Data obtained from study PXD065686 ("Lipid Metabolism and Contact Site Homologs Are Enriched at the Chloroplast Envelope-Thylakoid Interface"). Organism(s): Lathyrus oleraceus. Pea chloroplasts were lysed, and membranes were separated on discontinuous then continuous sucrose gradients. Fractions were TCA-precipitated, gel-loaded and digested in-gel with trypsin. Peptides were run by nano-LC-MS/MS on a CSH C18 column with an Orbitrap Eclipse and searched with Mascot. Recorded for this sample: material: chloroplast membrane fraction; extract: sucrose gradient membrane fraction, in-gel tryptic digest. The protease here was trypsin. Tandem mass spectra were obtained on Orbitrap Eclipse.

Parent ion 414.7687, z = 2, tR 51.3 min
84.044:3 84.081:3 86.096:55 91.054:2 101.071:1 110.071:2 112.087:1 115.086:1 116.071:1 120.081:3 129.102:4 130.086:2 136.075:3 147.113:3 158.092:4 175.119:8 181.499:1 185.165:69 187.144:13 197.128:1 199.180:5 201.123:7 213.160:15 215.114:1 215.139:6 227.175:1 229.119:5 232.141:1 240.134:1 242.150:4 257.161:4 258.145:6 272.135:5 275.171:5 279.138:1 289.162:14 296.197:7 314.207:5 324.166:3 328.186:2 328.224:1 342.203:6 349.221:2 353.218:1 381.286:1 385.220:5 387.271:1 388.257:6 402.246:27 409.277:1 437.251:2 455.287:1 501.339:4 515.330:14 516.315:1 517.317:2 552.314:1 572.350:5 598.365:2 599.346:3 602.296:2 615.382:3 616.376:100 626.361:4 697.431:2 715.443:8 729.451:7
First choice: LVTLLGGR
Posterior probability: 0.99
Modified residues: none | Formula: C37H69N11O10 | Monoisotopic mass: 827.5229 Da | Explained intensity: 78% | Bonds covered: 7 of 7 | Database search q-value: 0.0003 | Observed mass: 827.523 Da | Order not fixed by the main ion series: none
Peak assignments: 616.376 = y6, 185.165 = a2, 86.096 = immonium L/I, 402.246 = y4, 213.160 = b2, 515.330 = y5, 289.162 = y3, 187.144 = int TL-CO, 175.119 = y1, 715.443 = y7, 201.123 = int VT, 296.197 = b3-H2O, 215.139 = int TL, 272.135 = y3-NH3, 199.180 = int LL-CO, 314.207 = b3, 385.220 = y4-NH3, 158.092 = y1-NH3, 599.346 = y6-NH3, 598.365 = y6-H2O, 349.221 = y7-H2O^2, 697.431 = y7-H2O, 215.114 = y2-NH3, 227.175 = int LL, 112.087 = immonium R-NH3, 409.277 = b4-H2O, 328.224 = int TLL, 232.141 = y2, 197.128 = int TL-H2O